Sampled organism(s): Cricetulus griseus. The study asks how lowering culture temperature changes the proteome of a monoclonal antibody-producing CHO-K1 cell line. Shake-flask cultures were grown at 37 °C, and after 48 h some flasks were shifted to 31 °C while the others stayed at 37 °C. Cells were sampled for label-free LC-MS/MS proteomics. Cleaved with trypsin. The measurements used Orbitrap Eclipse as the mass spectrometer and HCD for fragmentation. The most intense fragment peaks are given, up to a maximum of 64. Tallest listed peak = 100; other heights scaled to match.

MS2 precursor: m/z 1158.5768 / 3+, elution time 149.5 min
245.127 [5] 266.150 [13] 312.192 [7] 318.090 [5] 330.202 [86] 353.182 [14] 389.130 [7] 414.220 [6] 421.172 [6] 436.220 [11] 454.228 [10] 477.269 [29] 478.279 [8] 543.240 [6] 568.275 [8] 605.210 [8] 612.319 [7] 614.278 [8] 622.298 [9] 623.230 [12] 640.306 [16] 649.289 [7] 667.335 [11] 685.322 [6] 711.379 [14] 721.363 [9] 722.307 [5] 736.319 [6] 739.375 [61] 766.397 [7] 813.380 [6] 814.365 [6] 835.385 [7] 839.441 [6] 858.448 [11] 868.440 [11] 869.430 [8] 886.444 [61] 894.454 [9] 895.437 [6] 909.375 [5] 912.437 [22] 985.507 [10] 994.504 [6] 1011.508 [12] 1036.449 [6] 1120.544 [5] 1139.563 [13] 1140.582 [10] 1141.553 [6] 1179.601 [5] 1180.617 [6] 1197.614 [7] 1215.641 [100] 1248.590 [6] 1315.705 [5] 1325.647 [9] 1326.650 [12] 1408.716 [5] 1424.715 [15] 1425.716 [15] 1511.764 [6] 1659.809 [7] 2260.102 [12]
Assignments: 330.20 y(3) +PTL; 477.27 y(4) +F; 1215.64 y(11); 543.24 b(6); 614.28 b(7) +A; 685.32 b(8) +A; 813.38 b(9) +Q; 912.44 b(10) +V; 1011.51 b(11) +V; 1139.56 b(12) +Q; 1325.65 b(13) +W; 1424.72 b(14) +V; 312.19 y(3)-H2O; 266.15 int. PPA; 318.09 int. DSD; 353.18 int. PPAS; 389.13 int. ADSD; 421.17 int. SFAD; 454.23 int. PPAST; 568.28 int. PEAAAQ; 640.31 int. PPASTW; 1326.65 b(13) iso1; 1425.72 b(14) iso1
ID: GSTPEAAAQVVQWVSFADSDIVPPASTWVFPTL
Confidence: fairly high, 90%
Lower-ranked matches: nothing close
Chemical formula: C161H237N37O49
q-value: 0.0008
Neutral mass: 3472.709 Da
Peptide ends: one end was not made by the enzyme
Order taken from the database: G1-A6, S15-V22, P23-V29, P31-L33